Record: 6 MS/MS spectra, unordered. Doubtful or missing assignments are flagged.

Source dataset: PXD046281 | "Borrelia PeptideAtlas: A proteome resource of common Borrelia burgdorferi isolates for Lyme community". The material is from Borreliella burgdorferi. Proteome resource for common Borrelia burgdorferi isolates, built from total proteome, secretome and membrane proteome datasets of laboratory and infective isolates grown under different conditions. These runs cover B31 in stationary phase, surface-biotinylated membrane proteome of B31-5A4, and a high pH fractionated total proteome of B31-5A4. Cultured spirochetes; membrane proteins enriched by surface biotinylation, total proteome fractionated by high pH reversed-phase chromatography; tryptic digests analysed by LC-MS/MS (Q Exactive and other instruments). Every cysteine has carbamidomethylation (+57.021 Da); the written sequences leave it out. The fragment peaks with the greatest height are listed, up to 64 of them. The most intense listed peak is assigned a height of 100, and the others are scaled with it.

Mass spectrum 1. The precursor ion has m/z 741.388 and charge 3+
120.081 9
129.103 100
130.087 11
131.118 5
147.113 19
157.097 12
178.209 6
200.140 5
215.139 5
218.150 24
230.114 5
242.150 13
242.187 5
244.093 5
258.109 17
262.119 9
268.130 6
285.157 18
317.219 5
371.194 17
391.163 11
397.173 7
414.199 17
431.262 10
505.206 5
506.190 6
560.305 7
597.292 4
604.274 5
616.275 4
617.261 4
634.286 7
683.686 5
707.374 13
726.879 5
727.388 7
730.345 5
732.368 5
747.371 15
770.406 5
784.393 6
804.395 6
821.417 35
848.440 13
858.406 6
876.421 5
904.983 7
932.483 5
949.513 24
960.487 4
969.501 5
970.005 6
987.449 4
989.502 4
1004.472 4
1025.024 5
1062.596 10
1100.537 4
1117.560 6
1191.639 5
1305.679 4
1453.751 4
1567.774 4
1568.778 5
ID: [+42.0106]-IQ[+0.9840]EIKDFNELKNFENVAK
How sure: likely
Next best: [+42.0106]-IQEIKDFNELKNFENVAK picked at isotope +1 (unlikely)
Identified fragments (top candidate):
* 147.113 = y1
* 218.150 = y2
* 317.219 = y3
* 431.262 = y4
* 560.305 = y5
* 707.374 = y6
* 821.417 = y7
* 949.513 = y8
* 1062.596 = y9
* 1191.639 = y10
* 1305.679 = y11
* 726.879 = y12(2+)
* 1567.774 = y13
* 784.393 = y13(2+)
* 848.440 = y14(2+)
* 904.983 = y15(2+)
* 969.501 = y16(2+)
* 129.103 = y1-18
* 130.087 = y1-17
* 200.140 = y2-18
* 804.395 = y7-17
* 932.483 = y8-17
* 1025.024 = y17-18(2+)
* 242.187 = IK internal
* 244.093 = NE internal
* 262.119 = FN internal
* 285.157 = NVA internal
* 391.163 = FNE internal
* 414.199 = ENVA internal
* 505.206 = NFEN internal
* 506.190 = DFNE internal
* 120.081 = imm. F
* 727.388 = y12(2+) iso1
* 970.005 = y16(2+) iso1
* 1568.778 = y13 iso1

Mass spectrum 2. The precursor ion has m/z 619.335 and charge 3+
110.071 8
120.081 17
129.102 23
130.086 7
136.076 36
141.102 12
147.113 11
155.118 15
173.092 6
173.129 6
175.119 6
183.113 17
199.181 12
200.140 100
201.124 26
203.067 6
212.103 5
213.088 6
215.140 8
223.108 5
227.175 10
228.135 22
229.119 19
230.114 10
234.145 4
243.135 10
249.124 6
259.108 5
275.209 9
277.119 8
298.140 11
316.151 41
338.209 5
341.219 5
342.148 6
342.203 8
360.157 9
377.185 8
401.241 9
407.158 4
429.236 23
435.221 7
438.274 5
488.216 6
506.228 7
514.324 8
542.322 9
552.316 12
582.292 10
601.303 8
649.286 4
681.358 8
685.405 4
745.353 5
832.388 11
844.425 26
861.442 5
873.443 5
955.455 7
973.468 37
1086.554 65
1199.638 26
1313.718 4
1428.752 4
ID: NILSDLIIEYENYKK picked at isotope +1
How sure: probable
Identified fragments:
* 147.113 = y1
* 275.209 = y2
* 438.274 = y3
* 552.316 = y4
* 681.358 = y5
* 844.425 = y6
* 973.468 = y7
* 1086.554 = y8
* 1199.638 = y9
* 228.135 = b2
* 341.219 = b3
* 129.102 = y1-18
* 130.086 = y1-17
* 955.455 = y7-18
* 200.140 = a2
* 173.129 = LS-28 internal
* 183.113 = LS-18 internal
* 199.181 = IL-28 internal
* 201.124 = LS internal
* 203.067 = SD internal
* 215.140 = IE-28 internal
* 227.175 = IL internal
* 229.119 = DL internal
* 243.135 = IE internal
* 298.140 = LSD-18 internal
* 316.151 = LSD internal
* 342.203 = DLI internal
* 407.158 = YEN internal
* 429.236 = ILSD internal
* 136.076 = imm. Y

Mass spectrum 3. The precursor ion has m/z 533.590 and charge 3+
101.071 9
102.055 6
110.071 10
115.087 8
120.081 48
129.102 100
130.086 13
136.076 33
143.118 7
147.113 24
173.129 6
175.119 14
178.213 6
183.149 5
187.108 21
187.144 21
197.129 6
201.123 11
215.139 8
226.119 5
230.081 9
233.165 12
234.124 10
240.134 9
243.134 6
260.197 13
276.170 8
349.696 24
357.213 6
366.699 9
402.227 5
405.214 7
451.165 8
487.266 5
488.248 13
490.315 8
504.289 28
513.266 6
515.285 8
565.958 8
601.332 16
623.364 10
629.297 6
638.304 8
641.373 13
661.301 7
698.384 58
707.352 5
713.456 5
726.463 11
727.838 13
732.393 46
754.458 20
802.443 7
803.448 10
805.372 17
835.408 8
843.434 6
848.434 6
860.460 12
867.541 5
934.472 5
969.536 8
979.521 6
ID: no confident match

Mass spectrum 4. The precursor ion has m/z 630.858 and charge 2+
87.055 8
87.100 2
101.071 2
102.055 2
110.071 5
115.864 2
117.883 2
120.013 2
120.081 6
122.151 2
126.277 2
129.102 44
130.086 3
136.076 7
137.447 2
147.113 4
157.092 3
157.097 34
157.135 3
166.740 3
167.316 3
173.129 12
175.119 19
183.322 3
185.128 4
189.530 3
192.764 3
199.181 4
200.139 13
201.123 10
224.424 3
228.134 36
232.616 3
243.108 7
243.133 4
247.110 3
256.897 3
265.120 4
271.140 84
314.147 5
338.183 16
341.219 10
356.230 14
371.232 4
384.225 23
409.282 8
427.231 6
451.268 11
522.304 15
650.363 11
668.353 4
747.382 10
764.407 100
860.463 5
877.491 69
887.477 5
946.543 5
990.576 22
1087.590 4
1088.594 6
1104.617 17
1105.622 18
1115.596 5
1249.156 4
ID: [+42.0106]-LN[+0.9840]LINQALYR
How sure: likely
Next best: [+42.0106]-LNLINQALYR picked at isotope +1 (unlikely)
Identified fragments (top candidate):
* 175.119 = y1
* 338.183 = y2
* 451.268 = y3
* 522.304 = y4
* 650.363 = y5
* 764.407 = y6
* 877.491 = y7
* 990.576 = y8
* 747.382 = y6-17
* 860.463 = y7-17
* 243.133 = a2
* 157.135 = AL-28 internal
* 185.128 = AL internal
* 200.139 = IN-28 internal
* 228.134 = IN internal
* 243.108 = NQ internal
* 314.147 = NQA internal
* 341.219 = LIN internal
* 427.231 = INQA internal
* 87.055 = imm. N
* 101.071 = imm. Q
* 136.076 = imm. Y

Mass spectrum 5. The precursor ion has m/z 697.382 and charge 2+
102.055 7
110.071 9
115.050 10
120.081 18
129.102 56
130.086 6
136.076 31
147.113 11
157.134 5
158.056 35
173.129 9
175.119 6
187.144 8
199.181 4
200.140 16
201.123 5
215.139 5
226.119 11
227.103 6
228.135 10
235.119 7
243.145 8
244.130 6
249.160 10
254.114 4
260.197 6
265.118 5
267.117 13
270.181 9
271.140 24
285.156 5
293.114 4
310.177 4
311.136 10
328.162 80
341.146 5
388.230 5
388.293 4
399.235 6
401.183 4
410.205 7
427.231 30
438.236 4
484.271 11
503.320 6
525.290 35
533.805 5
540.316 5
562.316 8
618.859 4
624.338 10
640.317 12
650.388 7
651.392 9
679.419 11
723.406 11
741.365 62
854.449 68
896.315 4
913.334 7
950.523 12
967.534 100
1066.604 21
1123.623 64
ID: [+42.0106]-N[+0.9840]IGVLITDHNVR
How sure: probable
Identified fragments:
* 175.119 = y1
* 388.230 = y3
* 525.290 = y4
* 640.317 = y5
* 741.365 = y6
* 854.449 = y7
* 967.534 = y8
* 484.271 = y8(2+)
* 1066.604 = y9
* 533.805 = y9(2+)
* 1123.623 = y10
* 562.316 = y10(2+)
* 618.859 = y11(2+)
* 187.144 = IT-28 internal
* 215.139 = IT internal
* 270.181 = IGV internal
* 110.071 = imm. H

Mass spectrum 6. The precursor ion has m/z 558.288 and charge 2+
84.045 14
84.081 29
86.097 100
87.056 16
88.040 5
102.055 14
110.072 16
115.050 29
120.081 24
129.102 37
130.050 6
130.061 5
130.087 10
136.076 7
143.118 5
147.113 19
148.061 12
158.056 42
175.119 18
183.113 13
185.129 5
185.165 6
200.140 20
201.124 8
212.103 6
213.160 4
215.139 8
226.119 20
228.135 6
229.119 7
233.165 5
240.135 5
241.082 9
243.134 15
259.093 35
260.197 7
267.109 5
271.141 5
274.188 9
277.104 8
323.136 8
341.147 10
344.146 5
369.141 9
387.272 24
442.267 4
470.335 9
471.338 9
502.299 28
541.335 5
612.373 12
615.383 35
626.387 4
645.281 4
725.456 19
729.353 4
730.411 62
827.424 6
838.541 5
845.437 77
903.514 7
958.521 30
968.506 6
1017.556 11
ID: [+42.0106]-NLDDLDIVR picked at isotope +1
How sure: likely
Next best: [+42.0106]-N[+0.9840]LDDLDIVR (unlikely)
Identified fragments (top candidate):
* 175.119 = y1
* 274.188 = y2
* 387.272 = y3
* 502.299 = y4
* 615.383 = y5
* 730.411 = y6
* 845.437 = y7
* 958.521 = y8
* 827.424 = y7-18
* 185.165 = IV-28 internal
* 201.124 = LD-28 internal
* 213.160 = IV internal
* 229.119 = LD internal
* 344.146 = LDD internal
* 86.097 = imm. L/I
* 87.056 = imm. N
* 88.040 = imm. D